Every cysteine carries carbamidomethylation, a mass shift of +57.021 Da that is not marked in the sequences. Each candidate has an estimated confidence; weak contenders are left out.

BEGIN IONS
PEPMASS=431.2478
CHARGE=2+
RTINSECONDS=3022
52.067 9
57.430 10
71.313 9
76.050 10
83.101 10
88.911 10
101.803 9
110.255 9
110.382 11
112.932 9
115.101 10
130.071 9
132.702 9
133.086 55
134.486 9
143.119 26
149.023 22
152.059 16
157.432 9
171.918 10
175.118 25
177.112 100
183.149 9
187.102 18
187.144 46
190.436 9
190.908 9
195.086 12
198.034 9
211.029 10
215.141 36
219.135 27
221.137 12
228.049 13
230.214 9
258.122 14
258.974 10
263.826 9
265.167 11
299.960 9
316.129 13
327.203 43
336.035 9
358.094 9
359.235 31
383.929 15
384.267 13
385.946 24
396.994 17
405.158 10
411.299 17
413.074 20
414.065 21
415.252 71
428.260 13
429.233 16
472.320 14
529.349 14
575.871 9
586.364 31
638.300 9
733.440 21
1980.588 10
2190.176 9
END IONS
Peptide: QFGGILAR - probable
Calculated mass: 860.4868 Da
Error: -6.7 ppm
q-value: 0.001
Neutral mass: 860.481 Da
Matched peaks: 175.118 -> y1 | 258.122 -> b2-H2O | 316.129 -> b3-NH3 | 359.235 -> y3 | 472.320 -> y4 | 529.349 -> y5 | 586.364 -> y6 | 733.440 -> y7

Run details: Sample species: Chlamydomonas reinhardtii. Sample conditions: strain: CC-503 cw92 mt+; material: cells; extract: nuclear proteins; medium: TAP medium; time: 24 h. Protein cleavage by trypsin. Mass spectrometer: maXis.